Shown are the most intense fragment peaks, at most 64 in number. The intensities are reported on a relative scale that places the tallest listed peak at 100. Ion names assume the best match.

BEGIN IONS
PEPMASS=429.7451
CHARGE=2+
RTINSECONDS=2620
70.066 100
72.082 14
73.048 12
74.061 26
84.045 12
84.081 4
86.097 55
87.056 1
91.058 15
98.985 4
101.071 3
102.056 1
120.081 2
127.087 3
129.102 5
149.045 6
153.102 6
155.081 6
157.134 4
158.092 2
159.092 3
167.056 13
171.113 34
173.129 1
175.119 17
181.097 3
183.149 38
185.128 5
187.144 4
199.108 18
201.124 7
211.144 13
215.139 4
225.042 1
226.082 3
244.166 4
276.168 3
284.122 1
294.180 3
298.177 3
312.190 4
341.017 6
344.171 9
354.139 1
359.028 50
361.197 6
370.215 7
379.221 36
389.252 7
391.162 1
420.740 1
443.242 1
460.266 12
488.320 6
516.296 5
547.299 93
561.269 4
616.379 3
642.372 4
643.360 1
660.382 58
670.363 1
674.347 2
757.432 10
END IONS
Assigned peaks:
175.12  y1 +R
361.20  y2 +W
460.27  y3 +V
547.30  y4 +S
660.38  y5 +L
757.43  y6 +P
379.22  y6++
199.11  b2 +TP
312.19  b3 +L
158.09  y1-NH3
344.17  y2-NH3
443.24  y3-NH3
642.37  y5-H2O
643.36  y5-NH3
370.22  y6-H2O++
181.10  b2-H2O
294.18  b3-H2O
74.06  a1
171.11  a2
420.74  p-H2O++
173.13  int LS-CO
183.15  int PL-CO
201.12  int LS
211.14  int PL
298.18  int PLS
70.07  P immonium
72.08  V immonium
86.10  L/I immonium
159.09  W immonium
Proposed peptide: TPLSVWR
Estimated confidence: 99%
Runners-up: none
Modified residues: none
Calculated mass: 857.4759 Da
Precursor mass error: -0.3 ppm
Bond coverage: 6 of 6
Observed mass: 857.476 Da

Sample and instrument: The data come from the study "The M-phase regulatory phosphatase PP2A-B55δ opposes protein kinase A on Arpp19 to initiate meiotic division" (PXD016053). The biological source of the sample is Xenopus laevis. The peptides come from proteins digested with trypsin. The instrument was Q Exactive Plus.